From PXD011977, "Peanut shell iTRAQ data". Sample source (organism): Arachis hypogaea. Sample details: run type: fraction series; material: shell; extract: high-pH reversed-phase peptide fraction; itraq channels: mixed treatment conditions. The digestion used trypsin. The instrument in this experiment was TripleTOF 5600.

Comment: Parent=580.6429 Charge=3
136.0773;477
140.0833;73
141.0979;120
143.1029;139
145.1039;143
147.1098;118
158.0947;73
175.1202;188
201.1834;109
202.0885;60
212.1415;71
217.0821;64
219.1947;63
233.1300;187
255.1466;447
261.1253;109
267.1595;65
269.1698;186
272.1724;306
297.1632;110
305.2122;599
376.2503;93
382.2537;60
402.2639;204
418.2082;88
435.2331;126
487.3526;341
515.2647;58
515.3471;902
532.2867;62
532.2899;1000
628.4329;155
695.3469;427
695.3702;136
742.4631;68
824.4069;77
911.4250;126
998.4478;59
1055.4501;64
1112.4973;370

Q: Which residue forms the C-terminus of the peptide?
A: R, arginine.

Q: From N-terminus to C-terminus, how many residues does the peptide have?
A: 13 residues in total.

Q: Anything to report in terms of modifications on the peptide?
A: Yes. Modification entry: an iTRAQ 8-plex tag on the N-terminus.

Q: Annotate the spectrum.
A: y1 +R 175.1202; y2 +P 272.1724; y3 +Y 435.2331; y4 +P 532.2867; y5 +Y 695.3469; y7 +SE 911.4250; y8 +S 998.4478; y10 +GG 1112.4973; b1 +(itraq8)-P 402.2639; b2 +I 515.3471; b3 +L 628.4329; b5 +GG 742.4631; y1-NH3 158.0947; y2-NH3 255.1466; y3-NH3 418.2082; y4-NH3 515.2647; a2 487.3526; int(SE) 217.0821; imm. Y 136.0773; cleaved tag 305.2122

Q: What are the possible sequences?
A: (itraq8)-PILGGSSEYPYPR (0.99)